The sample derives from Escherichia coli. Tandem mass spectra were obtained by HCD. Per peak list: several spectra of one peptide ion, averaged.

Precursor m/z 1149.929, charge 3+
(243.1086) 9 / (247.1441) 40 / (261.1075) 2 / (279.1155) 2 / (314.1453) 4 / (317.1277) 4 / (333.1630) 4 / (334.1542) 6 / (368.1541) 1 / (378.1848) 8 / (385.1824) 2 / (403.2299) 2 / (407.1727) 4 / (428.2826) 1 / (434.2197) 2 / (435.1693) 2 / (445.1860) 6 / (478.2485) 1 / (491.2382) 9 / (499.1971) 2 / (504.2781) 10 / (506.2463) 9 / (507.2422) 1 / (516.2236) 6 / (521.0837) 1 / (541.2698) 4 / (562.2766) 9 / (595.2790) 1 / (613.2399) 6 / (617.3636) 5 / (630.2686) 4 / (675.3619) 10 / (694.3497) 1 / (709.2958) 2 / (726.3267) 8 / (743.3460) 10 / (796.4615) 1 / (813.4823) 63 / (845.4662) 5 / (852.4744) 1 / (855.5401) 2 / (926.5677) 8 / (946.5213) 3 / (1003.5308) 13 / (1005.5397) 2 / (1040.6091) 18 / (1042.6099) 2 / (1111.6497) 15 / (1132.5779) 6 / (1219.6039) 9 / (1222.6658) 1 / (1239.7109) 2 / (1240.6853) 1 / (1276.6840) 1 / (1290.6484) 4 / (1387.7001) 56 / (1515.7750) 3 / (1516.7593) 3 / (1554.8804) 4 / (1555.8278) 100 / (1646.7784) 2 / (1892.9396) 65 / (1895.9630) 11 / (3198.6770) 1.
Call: GTLQHPVKGVHTGSRVFMQPASEGTGIIAGGAMR [90%]
Share of listed intensity explained: 61% | Source protein: Small ribosomal subunit protein uS5 (rpsE, P0A7W1) | Taxon: Escherichia coli | Residues whose order the peaks leave open: G1-R15, V16-F17, G26-I27, G31-R34
Fragment matches: 434.2197: y4, 491.2382: y5 +G, 562.2766: y6 +A, 675.3619: y7 +I, 845.4662: y9 +GI, 946.5213: y10 +T, 1003.5308: y11 +G, 1132.5779: y12 +E, 1219.6039: y13 +S, 1290.6484: y14 +A, 1387.7001: y15 +P, 694.3497: y15^2, 1515.7750: y16 +Q, 1646.7784: y17 +M, 1892.9396: y19 +VF, 1555.8278: b15, 247.1441: int. VF, 279.1155: int. FM, 317.1277: int. GGAM, 378.1848: int. VFM, 407.1727: int. FMQ, 506.2463: int. VFMQ, 507.2422: int. VFMQ isotope, 1516.7593: y16 isotope